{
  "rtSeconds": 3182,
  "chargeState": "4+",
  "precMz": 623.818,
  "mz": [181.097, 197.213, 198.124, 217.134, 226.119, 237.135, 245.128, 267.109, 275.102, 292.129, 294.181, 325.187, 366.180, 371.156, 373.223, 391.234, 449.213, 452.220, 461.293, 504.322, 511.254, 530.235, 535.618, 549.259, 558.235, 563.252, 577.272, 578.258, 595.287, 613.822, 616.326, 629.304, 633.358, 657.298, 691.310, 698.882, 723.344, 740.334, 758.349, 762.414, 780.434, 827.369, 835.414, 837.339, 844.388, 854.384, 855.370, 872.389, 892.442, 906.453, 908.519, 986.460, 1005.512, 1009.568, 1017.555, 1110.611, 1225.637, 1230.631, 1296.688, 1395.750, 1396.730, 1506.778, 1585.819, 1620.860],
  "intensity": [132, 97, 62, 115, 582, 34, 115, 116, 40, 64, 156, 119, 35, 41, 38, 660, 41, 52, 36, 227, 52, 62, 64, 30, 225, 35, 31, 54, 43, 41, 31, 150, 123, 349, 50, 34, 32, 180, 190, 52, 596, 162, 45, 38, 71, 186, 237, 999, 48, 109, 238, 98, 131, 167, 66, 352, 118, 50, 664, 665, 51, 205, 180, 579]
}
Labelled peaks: 294.181 y2 +FK | 391.234 y3 +P | 504.322 y4 +L | 633.358 y5 +E | 780.434 y6 +F | 908.519 y7 +K | 1009.568 y8 +T | 1110.611 y9 +T | 1225.637 y10 +D | 1296.688 y11 +A | 1395.750 y12 +V | 762.414 y13²⁺ +Q | 1620.860 y14 +P | 292.129 b2 +YQ | 558.235 b4 +EH | 657.298 b5 +V | 758.349 b6 +T | 872.389 b7 +N | 549.259 b9²⁺ +PQ | 373.223 y3-H2O | 616.326 y5-NH3 | 1506.778 y13-NH3 | 275.102 b2-NH3 | 740.334 b6-H2O | 854.384 b7-H2O | 855.370 b7-NH3 | 986.460 b17-NH3²⁺ | 530.235 a4 | 629.304 a5 | 844.388 a7 | 198.124 internal PQ-CO | 217.134 internal PF-CO | 226.119 internal PQ | 237.135 internal HV | 245.128 internal PF | 267.109 internal EH | 325.187 internal PQV | 366.180 internal EHV | 511.254 internal PQVAD
Best match: YQEHVTNPQVADTTKFELPFK (prob. 0.99)
Modified residues: none | Calculated mass: 2491.2383 Da | Explained intensity: 84% | Protein match: Serine hydrolase domain-containing protein (SMACR_03778, A0A8S8ZE55) | Position in protein: 123-143 | Organism: Sordaria macrospora | Measured neutral mass: 2491.243 Da

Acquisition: Sample source (organism): Sordaria macrospora. Experimental condition: strain: R19027 (wild type); genotype: wild type; genome: PRJNA391581; material: mycelium; time: 7 days; medium: BMM liquid medium; method: trypsin digestion, pH 8. The proteins underwent trypsin digestion.